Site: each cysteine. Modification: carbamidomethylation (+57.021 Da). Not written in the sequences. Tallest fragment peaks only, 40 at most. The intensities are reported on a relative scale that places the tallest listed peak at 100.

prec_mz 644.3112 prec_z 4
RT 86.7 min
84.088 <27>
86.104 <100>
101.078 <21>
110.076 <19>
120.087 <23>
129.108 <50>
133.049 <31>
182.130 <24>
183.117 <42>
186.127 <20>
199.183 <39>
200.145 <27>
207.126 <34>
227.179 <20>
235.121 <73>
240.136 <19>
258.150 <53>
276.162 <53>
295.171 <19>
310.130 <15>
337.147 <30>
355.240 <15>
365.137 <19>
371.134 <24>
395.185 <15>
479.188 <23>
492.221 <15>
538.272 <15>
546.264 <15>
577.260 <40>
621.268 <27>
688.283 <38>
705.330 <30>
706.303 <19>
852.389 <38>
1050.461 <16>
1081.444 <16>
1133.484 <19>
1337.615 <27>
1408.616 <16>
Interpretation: IIQVCGFNPHAGEEGLFGKEDEK
Match confidence: fairly confident, 90%
Modified residues: only the fixed ones | Molecular formula: C113H172N30O37S | Precursor mass error: -2.5 ppm | Matched intensity: 29% | Backbone bonds with an ion: 7 of 22 | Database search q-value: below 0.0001 | Protein's organism: Helicobacter pylori | Residues whose order the peaks leave open: V4-H10, G12-L16, G18-D21, E22-K23
Identified fragments:
276.16	y2
258.15	y2-18
199.18	a2
852.39	y7
705.33	y6
1337.62	y12
621.27	int(PHAGEE)
227.18	b2
1408.62	y13
355.24	b3
492.22	int(PHAGE)

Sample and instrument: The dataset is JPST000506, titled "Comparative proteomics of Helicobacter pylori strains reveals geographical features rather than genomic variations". Conditions of this sample: organism: Helicobacter pylori. The protease here was trypsin.